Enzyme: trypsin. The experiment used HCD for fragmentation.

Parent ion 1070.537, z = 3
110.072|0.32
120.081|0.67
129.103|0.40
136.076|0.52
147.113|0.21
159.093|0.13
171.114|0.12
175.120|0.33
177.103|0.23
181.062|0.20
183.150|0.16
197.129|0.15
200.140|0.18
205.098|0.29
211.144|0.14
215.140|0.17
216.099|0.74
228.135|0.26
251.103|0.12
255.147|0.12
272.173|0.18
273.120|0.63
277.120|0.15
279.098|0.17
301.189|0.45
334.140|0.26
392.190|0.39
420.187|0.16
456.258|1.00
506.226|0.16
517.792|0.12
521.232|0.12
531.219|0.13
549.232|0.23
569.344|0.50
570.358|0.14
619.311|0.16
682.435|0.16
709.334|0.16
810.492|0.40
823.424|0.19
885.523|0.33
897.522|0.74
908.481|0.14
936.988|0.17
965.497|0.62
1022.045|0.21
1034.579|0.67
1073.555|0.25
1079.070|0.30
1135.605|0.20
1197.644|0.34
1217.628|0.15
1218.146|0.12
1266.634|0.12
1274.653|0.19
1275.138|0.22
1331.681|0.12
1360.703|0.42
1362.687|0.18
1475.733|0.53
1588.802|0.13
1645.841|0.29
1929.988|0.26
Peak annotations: nothing assigned
Peptide: no peptide assigned
Measured neutral mass: 3208.589 Da